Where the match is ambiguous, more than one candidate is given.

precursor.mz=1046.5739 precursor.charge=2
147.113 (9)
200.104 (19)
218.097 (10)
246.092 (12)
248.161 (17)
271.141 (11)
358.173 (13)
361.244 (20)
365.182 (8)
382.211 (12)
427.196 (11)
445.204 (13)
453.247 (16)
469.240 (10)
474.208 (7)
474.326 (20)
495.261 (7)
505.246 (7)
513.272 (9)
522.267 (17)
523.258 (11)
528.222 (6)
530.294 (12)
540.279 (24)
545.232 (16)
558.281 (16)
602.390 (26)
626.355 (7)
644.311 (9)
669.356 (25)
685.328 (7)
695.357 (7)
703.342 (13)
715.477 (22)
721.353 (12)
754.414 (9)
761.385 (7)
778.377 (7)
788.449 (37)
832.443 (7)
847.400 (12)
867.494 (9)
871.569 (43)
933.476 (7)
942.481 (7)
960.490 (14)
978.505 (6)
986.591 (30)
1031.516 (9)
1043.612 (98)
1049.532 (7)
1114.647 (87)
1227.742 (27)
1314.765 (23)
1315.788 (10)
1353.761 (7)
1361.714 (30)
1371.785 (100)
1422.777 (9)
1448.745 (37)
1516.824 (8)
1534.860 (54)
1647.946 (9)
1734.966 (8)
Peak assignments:
y1: 147.113
y2: 248.161
y3: 361.244
y4: 474.326
y5: 602.390
y6: 715.477
y8: 871.569
y9: 986.591
y10: 1043.612
y11: 1114.647
y12: 1227.742
y13: 1314.765
y14: 1371.785
y15: 1534.860
y16: 1647.946
y17: 1734.966
b3: 200.104
b4: 271.141
b5: 358.173
b6: 445.204
b7: 558.281
b8: 721.353
b9: 778.377
b11: 978.505
b12: 1049.532
y14-H2O: 1353.761
y15-H2O: 1516.824
b6-H2O: 427.196
b7-H2O: 540.279
b8-H2O: 703.342
b10-H2O: 847.400
b11-H2O: 960.490
b12-H2O: 1031.516
a7: 530.294
Proposed peptides:
1. GAAASSLYGSLAGN(deam)GVIQIITK (almost certain)
Mods: deamidation on N14 | Monoisotopic mass: 2091.1212 Da | Precursor mass error: +5.8 ppm | Intensity explained: 68% | Cleavages seen: 18 of 21 | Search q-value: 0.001 | Source protein: TonB-dependent receptor plug (Celly_2141, F0REY7) | Residues: 208-229 | Protein's organism: Cellulophaga lytica | Neutral mass: 2091.133 Da

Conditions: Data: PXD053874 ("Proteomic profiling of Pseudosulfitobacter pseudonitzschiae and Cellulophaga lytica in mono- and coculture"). The study's record names Cellulophaga lytica and Pseudosulfitobacter pseudonitzschiae. The sample: material: cells from agar colonies; medium: RMAR agar (1.2% agar). The protein sample was treated with trypsin for digestion. The fragmentation method was HCD, and the measurements were made on Orbitrap Exploris 480.